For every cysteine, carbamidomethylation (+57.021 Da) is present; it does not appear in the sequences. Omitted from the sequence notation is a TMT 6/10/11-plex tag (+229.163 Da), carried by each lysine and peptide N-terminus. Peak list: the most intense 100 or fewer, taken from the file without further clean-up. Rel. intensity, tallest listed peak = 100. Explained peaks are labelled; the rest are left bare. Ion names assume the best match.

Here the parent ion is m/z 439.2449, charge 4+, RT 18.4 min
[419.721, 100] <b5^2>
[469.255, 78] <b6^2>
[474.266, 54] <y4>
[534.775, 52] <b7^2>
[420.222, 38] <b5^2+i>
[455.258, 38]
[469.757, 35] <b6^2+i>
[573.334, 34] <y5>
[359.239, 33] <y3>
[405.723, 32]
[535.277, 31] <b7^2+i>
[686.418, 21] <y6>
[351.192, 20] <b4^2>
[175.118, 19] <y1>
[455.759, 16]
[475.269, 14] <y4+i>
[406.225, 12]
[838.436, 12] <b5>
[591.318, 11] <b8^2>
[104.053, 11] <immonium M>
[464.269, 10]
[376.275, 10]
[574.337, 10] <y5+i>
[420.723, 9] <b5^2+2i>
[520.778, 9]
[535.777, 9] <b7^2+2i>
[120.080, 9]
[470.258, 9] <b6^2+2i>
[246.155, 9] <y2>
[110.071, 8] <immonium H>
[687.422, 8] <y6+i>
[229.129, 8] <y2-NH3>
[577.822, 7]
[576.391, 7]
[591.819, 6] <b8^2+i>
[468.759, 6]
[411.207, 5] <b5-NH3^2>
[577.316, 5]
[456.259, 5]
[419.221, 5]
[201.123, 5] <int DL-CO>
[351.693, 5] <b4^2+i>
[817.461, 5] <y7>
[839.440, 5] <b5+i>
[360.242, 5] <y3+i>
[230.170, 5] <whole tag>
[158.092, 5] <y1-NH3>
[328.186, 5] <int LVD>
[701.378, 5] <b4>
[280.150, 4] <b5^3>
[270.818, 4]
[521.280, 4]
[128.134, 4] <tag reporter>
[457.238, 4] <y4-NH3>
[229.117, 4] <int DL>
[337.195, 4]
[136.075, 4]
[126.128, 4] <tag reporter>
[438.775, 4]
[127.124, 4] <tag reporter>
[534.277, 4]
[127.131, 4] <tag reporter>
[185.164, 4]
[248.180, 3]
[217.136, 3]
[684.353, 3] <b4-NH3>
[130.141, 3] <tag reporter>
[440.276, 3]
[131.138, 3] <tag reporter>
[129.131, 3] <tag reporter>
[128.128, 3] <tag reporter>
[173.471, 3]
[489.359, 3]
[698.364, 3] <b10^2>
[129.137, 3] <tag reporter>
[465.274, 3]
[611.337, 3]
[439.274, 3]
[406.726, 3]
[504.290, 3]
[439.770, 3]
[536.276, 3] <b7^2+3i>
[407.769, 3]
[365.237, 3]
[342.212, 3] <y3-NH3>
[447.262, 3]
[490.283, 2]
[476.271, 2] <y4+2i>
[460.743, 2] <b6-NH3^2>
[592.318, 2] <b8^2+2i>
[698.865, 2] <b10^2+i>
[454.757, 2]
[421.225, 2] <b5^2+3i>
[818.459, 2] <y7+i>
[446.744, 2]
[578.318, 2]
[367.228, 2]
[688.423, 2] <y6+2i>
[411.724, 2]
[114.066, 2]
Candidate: DRAEHVMLVDLAR
Reliability: confident
Modifications: only the fixed ones
Share of listed intensity explained: 75%
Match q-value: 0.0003
Source protein: Anthranilate synthase component I-like protein (CTHT_0045450, G0S9D5)
Protein positions: 574-586
Species: Chaetomium thermophilum
Precursor neutral mass: 1752.950 Da
Residues whose order the peaks leave open: D1-E4

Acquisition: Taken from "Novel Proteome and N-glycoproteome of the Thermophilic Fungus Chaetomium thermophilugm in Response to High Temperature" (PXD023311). Organism: Thermochaetoides thermophila. Conditions of this sample: strain: CGMCC 3.17990; material: mycelium; medium: CCM medium; time: 3 days growth; temperature: 30, 50 and 55 °C mixed in one TMT set; fraction: 17. The proteins underwent trypsin digestion. Instrument: Q Exactive Plus; fragmentation: HCD.